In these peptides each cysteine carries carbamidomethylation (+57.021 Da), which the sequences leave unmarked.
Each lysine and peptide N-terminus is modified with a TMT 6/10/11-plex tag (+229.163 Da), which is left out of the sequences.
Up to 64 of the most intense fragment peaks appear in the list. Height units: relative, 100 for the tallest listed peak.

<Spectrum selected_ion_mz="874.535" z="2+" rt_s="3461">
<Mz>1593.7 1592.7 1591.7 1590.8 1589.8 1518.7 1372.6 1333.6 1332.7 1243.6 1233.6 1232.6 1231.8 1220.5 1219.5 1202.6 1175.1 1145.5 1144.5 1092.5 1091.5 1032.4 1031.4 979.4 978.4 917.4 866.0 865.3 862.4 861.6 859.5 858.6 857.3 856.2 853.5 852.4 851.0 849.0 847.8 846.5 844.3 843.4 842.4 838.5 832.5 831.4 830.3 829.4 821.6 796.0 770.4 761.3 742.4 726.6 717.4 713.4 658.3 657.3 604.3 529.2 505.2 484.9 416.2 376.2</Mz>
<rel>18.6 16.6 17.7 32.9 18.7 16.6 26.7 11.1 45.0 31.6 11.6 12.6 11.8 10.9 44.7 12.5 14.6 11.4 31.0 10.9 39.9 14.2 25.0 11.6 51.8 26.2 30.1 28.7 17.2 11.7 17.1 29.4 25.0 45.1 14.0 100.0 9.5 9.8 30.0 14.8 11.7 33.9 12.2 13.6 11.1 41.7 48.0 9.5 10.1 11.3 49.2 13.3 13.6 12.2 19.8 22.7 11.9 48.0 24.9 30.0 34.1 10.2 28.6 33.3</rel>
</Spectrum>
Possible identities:
* WLQLFNLVEK, 0.99
Modified residues: only the fixed ones | Theoretical neutral mass: 1747.0438 Da | Explained intensity: 52% | Bond coverage: 9 of 9 | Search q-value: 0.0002 | Taxon: Homo sapiens | Measured neutral mass: 1747.055 Da
Annotated peaks: 978.4 y6+, 770.4 b4+, 657.3 b3+, 1332.7 y9+, 1219.5 y8+, 831.4 y5+, 1091.5 y7+, 505.2 y2+, 376.2 y1+, 1243.6 b8+, 1144.5 b7+, 529.2 b2+, 865.3 parent-H2O++, 416.2 b1+, 1372.6 b9+, 917.4 b5+, 1031.4 b6+, 604.3 y3+, 717.4 y4+, 1032.4 b6+ iso1, 742.4 a4+, 1202.6 y8-NH3+, 658.3 b3+ iso1, 979.4 y6+ iso1, 1145.5 b7+ iso1, 832.5 y5+ iso1, 1333.6 y9+ iso1, 1220.5 y8+ iso1, 1092.5 y7+ iso1

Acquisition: Taxon: Homo sapiens. Conditions of this sample: material: cultured cells (cell lysate); medium: RPMI with 10% FBS. Digestion protease: trypsin. The mass spectrometer used was Orbitrap Fusion Lumos, with CID as the fragmentation method. Fragment tolerance: 0.5 m/z.